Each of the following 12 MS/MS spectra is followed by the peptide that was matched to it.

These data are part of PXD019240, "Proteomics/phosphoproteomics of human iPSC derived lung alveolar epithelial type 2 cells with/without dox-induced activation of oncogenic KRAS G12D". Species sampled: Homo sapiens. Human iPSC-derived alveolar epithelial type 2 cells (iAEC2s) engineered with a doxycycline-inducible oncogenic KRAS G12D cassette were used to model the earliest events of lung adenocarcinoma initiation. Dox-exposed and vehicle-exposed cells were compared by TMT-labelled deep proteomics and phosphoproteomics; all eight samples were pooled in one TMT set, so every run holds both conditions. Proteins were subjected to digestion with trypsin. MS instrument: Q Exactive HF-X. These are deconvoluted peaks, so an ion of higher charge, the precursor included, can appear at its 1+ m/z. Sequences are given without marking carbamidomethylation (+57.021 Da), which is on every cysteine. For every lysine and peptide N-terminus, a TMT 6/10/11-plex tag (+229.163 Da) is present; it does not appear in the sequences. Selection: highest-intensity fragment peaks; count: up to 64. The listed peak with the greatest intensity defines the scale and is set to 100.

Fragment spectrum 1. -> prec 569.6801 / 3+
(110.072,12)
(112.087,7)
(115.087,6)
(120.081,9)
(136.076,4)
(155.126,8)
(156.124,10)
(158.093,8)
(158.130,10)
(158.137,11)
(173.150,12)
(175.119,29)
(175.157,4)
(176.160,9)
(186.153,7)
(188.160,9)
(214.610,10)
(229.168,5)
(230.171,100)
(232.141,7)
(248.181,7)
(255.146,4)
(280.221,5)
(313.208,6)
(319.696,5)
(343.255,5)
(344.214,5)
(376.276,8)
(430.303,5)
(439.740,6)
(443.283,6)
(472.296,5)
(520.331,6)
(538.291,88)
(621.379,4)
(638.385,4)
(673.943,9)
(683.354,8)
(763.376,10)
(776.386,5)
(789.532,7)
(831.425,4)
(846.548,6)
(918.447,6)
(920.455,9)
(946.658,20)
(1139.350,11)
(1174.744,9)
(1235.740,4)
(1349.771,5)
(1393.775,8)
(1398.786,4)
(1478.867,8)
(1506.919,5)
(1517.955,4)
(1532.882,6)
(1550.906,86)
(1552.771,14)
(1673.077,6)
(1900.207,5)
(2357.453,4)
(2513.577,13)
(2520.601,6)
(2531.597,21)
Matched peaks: cleaved tag 230.171; b1 343.255; y1 376.276; y6^2 439.740; b2 472.296; y3 520.331; y4 621.379; y7 1235.740
Peptide call: LEKEQTGSK (prob. 90%)
PTMs: only the fixed ones
From protein: PC4 and SFRS1-interacting protein (PSIP1, O75475)
Protein positions: 468-476

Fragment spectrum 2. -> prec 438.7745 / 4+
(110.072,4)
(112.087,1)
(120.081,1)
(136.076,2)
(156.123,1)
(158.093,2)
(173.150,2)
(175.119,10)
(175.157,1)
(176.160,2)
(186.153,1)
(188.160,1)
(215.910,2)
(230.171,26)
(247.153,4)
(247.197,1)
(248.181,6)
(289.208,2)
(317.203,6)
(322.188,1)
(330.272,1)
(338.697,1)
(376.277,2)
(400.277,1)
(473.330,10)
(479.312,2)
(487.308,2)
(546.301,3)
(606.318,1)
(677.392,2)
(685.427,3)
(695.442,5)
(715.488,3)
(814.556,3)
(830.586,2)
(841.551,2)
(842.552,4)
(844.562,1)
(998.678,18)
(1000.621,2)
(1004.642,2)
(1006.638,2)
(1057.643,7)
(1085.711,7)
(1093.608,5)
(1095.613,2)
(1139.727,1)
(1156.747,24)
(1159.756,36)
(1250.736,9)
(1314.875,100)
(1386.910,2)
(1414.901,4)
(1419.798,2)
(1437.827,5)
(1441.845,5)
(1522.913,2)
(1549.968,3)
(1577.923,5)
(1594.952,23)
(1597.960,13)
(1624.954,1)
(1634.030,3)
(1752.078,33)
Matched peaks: immonium R-NH3 112.087; immonium Y 136.076; y1-NH3 158.093; y1 175.119; cleaved tag 230.171; y3 695.442; b2 715.488; b3 814.556; b5 1057.643; a6 1386.910; b6 1414.901; precursor 1752.078
Peptide call: QKVQDKYR (prob. 90%)
PTMs: only the fixed ones
From protein: E3 ubiquitin-protein ligase ARIH1 (ARIH1, Q9Y4X5)
Protein positions: 523-530

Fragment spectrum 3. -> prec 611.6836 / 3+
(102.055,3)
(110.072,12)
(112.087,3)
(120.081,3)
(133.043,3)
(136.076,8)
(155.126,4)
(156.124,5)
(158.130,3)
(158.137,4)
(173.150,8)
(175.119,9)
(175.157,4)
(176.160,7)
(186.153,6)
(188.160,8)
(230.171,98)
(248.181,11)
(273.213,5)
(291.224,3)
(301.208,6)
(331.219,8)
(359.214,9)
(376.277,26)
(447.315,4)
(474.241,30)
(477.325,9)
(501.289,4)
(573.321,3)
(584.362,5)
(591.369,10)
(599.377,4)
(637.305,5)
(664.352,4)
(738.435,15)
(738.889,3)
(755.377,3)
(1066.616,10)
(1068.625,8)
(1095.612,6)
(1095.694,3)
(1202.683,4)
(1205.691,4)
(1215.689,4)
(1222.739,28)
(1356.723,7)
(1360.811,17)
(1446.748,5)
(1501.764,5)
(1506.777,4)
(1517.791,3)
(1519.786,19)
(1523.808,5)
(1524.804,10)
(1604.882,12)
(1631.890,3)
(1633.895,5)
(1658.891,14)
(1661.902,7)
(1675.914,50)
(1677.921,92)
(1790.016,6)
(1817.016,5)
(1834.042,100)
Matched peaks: immonium E 102.055; immonium F 120.081; immonium Y 136.076; cleaved tag 230.171; a1 331.219; b1 359.214; y1 376.277; b2 474.241; y2 477.325; y3 591.369; b3 637.305; y4 738.435; b5 1095.612; y5 1095.694; b7 1356.723
Peptide call: EDYTKFNTK (prob. 99%)
PTMs: only the fixed ones
From protein: Ribonuclease H2 subunit B (RNASEH2B, Q5TBB1)
Protein positions: 260-268

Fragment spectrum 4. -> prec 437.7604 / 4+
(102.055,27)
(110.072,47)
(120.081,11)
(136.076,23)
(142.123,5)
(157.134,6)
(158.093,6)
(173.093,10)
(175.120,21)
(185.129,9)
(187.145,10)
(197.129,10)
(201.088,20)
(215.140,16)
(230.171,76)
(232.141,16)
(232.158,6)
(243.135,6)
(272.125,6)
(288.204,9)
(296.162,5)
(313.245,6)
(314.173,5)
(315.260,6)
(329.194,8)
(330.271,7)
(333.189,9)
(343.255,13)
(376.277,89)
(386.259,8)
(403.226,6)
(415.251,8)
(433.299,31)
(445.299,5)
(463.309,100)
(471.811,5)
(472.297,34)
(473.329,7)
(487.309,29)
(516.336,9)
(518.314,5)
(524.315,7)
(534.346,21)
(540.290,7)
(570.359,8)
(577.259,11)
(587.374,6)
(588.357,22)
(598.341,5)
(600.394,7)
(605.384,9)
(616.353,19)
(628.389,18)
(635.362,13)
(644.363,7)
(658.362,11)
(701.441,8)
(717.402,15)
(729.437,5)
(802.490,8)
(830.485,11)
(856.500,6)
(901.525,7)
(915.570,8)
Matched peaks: immonium E 102.055; cleaved tag 230.171; y1 376.277; y2 473.329; b3 487.309; b4 588.357; b5 701.441; b6 802.490; b7 915.570
Peptide call: GSLTLTISGESPK (prob. 99%)
PTMs: only the fixed ones
From protein: Protein FAM83H (FAM83H, Q6ZRV2)
Protein positions: 935-947

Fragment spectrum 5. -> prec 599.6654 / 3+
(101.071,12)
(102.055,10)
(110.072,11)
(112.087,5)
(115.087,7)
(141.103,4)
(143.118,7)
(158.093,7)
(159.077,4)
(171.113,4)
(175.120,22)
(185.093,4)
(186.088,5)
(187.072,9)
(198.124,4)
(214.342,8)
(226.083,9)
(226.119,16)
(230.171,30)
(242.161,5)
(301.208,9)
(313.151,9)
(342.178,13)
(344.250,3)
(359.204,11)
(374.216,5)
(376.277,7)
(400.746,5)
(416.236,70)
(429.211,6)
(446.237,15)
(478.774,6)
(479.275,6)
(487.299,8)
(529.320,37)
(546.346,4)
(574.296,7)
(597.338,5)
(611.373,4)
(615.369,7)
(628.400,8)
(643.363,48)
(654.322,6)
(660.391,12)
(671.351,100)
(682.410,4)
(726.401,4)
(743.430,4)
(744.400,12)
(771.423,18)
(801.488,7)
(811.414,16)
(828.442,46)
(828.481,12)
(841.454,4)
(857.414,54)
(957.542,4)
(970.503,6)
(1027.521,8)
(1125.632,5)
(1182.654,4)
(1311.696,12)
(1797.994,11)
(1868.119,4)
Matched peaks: immonium E 102.055; immonium R-NH3 112.087; y1-NH3 158.093; y1 175.120; cleaved tag 230.171; y4 374.216; b7^2 478.774; b7^2 M+1 479.275; y5 487.299; b3-NH3 611.373; b3 628.400; b4-NH3 682.410; y8 744.400; b5 828.481; y9 841.454
Peptide call: RLEAEAGPAGELAGAR (prob. 90%)
PTMs: only the fixed ones
From protein: Protein FAM83H (FAM83H, Q6ZRV2)
Protein positions: 379-394

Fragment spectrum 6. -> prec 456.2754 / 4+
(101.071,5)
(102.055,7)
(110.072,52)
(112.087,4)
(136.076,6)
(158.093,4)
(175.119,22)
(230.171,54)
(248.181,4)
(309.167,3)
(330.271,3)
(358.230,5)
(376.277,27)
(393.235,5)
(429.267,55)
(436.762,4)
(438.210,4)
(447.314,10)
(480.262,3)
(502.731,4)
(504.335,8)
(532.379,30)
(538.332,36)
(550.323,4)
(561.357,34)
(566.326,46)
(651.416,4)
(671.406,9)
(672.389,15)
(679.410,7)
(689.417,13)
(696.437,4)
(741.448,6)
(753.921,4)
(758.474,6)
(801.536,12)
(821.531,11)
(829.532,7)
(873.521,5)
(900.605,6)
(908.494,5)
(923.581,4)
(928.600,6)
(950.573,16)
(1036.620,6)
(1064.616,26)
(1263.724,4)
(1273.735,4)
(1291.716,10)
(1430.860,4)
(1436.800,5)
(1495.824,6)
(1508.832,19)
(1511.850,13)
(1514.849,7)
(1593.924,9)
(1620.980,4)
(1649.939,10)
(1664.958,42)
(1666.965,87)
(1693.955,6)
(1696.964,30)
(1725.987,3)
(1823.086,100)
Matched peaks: immonium E 102.055; immonium R-NH3 112.087; immonium Y 136.076; y1-NH3 158.093; y1 175.119; cleaved tag 230.171; b1 393.235; y5^2 436.762; y2 532.379; y7-NH3^2 671.406; y4-NH3 741.448; y4 758.474; b3 821.531; b4 950.573; a5 1036.620; b5 1064.616
Peptide call: YAKENPEKR (prob. 90%)
PTMs: only the fixed ones
From protein: Heterogeneous nuclear ribonucleoprotein U-like protein 2 (HNRNPUL2, Q1KMD3)
Protein positions: 472-480

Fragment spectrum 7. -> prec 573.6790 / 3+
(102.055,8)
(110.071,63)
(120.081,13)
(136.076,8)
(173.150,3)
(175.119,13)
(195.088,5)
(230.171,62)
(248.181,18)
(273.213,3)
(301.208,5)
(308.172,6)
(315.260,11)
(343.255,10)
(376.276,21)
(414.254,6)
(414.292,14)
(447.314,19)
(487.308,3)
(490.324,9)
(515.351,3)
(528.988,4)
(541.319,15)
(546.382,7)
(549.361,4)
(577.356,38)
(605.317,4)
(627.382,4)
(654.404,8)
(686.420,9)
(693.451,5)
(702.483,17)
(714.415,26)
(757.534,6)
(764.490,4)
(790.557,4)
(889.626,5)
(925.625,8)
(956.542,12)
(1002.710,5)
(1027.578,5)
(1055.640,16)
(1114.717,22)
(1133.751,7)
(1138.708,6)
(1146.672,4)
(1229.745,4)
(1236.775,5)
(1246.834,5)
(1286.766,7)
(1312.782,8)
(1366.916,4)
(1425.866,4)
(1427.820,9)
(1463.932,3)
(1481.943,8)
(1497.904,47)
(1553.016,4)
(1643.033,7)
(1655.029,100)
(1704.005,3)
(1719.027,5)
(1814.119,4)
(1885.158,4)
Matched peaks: immonium E 102.055; y1 175.119; cleaved tag 230.171; a1 315.260; b1 343.255; y2-NH3 515.351; b3-CH4SO 541.319; b3 605.317; b4-CH4SO 654.404; y4 702.483; y8 1114.717; y9 1229.745; y10-CH4SO 1312.782; precursor 1719.027
Peptide call: LM[Oxidation]DLLGEGLKR (prob. 90%)
PTMs: oxidation on M2
From protein: Arginine--tRNA ligase, cytoplasmic (RARS1, P54136)
Protein positions: 462-472

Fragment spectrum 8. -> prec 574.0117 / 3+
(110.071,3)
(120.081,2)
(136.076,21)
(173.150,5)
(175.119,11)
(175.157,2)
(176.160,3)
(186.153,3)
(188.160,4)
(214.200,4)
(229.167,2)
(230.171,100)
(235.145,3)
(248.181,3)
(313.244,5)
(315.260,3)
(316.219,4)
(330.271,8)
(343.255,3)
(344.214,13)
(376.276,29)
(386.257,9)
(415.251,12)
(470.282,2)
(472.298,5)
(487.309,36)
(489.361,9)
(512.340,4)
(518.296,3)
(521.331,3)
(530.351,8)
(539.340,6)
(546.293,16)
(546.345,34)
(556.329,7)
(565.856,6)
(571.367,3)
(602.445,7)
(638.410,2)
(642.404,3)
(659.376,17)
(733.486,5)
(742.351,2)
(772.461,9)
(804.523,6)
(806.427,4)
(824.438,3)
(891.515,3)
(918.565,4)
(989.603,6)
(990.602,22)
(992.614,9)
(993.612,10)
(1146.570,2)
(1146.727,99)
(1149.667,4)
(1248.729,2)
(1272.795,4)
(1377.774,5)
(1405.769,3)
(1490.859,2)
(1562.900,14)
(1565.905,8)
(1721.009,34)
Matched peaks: y1 175.119; cleaved tag 230.171; a1 315.260; b1 343.255; b2 472.298; b3 571.367; b4 642.404; y8 1149.667; y9 1248.729; b8 1272.795; y10 1377.774
Peptide call: IEVASSVKLCR (prob. 90%)
PTMs: only the fixed ones
From protein: Sarcoplasmic/endoplasmic reticulum calcium ATPase 2 (ATP2A2, P16615)
Protein positions: 604-614

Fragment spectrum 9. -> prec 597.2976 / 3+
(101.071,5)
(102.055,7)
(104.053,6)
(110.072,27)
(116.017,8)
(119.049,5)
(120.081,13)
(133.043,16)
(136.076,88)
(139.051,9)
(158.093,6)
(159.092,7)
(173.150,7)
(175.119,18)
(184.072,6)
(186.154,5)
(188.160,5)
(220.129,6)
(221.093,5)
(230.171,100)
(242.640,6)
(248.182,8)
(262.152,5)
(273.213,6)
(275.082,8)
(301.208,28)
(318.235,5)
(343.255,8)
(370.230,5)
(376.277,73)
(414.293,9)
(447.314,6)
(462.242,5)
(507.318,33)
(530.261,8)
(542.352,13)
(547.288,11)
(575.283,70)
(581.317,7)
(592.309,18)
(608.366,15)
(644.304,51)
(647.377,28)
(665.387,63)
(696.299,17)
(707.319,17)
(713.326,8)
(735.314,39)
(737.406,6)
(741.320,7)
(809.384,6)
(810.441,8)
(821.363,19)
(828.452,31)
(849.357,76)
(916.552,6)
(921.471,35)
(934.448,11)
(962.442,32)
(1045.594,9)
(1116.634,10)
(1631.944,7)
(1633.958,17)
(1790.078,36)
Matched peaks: immonium M 104.053; immonium C(cam) 133.043; immonium Y 136.076; internal YG 221.093; cleaved tag 230.171; a1 273.213; internal CN 275.082; b1 301.208; y1 376.277; y2 507.318; a3 547.288; b3 575.283; y3 608.366; y4-H2O 647.377; y4 665.387; a4 707.319; b4 735.314; y5-H2O 810.441; a5 821.363; y5 828.452; b5 849.357; a6 934.448; b6 962.442
Peptide call: ACNCNLYGTMK (prob. 99%)
PTMs: only the fixed ones
From protein: Laminin subunit gamma-1 (LAMC1, P11047)
Protein positions: 883-893

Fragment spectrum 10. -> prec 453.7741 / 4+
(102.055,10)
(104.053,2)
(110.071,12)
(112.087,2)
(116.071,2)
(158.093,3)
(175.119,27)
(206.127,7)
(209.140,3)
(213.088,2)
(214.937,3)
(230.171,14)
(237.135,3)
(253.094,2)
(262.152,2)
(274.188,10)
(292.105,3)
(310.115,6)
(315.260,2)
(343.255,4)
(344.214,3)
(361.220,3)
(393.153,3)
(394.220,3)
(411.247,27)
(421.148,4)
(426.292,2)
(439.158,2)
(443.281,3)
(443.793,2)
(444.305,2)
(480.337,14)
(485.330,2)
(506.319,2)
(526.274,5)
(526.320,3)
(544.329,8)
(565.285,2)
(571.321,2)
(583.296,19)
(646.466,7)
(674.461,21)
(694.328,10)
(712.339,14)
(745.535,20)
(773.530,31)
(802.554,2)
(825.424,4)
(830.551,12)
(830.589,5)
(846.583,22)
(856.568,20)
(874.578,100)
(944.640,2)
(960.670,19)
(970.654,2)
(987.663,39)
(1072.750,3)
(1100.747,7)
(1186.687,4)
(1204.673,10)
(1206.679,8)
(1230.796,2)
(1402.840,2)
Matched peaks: immonium E 102.055; immonium H 110.071; immonium R-NH3 112.087; y1-NH3 158.093; y1 175.119; y3^2 206.127; internal HV-CO 209.140; cleaved tag 230.171; internal HV 237.135; internal DH 253.094; y2 274.188; internal GDH 310.115; y3-NH3 394.220; y3 411.247; internal EGDH 439.158; b5-H2O^2 485.330; y4 526.274; y5-H2O 565.285; y5 583.296; a2 646.466; b2 674.461; y6-H2O 694.328; y6 712.339; a3 745.535; b3 773.530; y7 825.424; a4 846.583; b4-H2O 856.568; b4 874.578; b5 987.663; a6 1072.750; b6 1100.747
Peptide call: SKVTLLEGDHVR (prob. 99%)
PTMs: only the fixed ones
From protein: Cold shock domain-containing protein E1 (CSDE1, O75534)
Protein positions: 306-317

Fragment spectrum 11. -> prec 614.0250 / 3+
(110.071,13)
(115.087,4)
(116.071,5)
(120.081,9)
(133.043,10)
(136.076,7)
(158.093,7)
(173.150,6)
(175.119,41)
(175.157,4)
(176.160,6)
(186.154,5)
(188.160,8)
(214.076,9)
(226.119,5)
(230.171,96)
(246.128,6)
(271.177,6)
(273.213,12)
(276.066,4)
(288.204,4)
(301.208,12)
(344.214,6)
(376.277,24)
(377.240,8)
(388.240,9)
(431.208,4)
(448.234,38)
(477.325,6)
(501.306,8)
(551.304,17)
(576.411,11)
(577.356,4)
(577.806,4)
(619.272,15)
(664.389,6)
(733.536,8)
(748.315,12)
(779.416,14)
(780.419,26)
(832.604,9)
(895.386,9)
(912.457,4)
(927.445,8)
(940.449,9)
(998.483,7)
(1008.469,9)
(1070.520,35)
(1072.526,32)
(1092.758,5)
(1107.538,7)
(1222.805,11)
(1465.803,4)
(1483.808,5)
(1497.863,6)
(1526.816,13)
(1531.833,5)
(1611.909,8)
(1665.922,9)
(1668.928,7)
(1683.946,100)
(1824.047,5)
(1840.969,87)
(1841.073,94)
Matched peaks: immonium F 120.081; immonium C(cam) 133.043; cleaved tag 230.171; b1 344.214; y1 376.277; b3 619.272; y2 733.536; b4 748.315; y3 832.604; b5 895.386; b6 1008.469; y5 1092.758; b7 1107.538
Peptide call: NCDEFLVKK (prob. 90%)
PTMs: only the fixed ones
From protein: Cytoplasmic aconitate hydratase (ACO1, P21399)
Protein positions: 49-57

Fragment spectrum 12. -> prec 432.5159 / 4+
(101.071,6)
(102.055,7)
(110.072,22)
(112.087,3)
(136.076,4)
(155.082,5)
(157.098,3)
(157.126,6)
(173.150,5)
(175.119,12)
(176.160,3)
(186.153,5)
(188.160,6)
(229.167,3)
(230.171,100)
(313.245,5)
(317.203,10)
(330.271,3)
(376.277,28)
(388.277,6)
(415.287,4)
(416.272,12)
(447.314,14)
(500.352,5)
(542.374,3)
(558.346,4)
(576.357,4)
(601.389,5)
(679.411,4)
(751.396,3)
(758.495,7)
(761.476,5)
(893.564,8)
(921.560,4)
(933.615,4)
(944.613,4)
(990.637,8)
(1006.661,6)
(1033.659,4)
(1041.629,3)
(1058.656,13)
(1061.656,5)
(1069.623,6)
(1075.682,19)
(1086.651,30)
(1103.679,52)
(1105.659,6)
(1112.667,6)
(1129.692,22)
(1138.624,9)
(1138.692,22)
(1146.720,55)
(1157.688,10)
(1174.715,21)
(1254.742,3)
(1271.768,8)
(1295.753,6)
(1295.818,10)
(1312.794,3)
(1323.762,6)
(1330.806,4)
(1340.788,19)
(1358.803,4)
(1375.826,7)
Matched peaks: immonium H 110.072; cleaved tag 230.171; b1 317.203; y1 376.277; a2 388.277; b2 416.272; y2 447.314; precursor^3 576.357; y4 601.389; b5-H2O 751.396; y7-NH3 1157.688; y7 1174.715
Peptide call: SVHTDKPGAK (prob. 99%)
PTMs: only the fixed ones
From protein: Protein mono-ADP-ribosyltransferase PARP14 (PARP14, Q460N5)
Protein positions: 742-751